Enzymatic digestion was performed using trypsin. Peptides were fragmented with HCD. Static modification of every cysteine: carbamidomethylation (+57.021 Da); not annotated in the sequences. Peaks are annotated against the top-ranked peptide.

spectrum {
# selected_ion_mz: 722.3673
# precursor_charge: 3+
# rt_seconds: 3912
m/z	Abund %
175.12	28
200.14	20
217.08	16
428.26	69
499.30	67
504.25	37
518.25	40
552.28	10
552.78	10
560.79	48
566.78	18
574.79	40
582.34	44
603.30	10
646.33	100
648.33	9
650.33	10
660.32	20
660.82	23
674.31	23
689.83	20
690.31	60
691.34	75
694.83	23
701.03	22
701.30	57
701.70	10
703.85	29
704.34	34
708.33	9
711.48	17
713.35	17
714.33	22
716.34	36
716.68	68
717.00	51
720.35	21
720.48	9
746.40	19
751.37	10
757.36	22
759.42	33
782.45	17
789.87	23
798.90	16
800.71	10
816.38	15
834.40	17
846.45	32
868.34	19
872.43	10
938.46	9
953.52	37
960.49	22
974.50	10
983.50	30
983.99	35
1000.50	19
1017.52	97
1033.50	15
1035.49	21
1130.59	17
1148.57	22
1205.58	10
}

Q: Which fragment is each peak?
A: 175.12: y(1), 217.08: b(2), 428.26: y(4), 499.30: y(5), 518.25: b(8)^2, 574.79: b(9)^2, 582.34: y(6)-CH4SO, 603.30: b(10)^2, 646.33: y(6), 650.33: y(17)^3, 660.32: b(11)^2, 660.82: b(11)^2+i, 694.83: b(12)-H2O^2, 703.85: b(12)^2, 716.68: prec-NH3^3, 751.37: b(13)-H2O^2, 759.42: y(7), 782.45: y(8)-CH4SO, 846.45: y(8), 872.43: b(7), 953.52: y(10)-CH4SO, 960.49: y(9), 1000.50: y(10)-NH3, 1017.52: y(10), 1035.49: b(8), 1130.59: y(11), 1148.57: b(9), 1205.58: b(10)

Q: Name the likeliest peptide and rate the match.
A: TDKQRENYLGNSLM[+15.9949]APVGR (almost certain)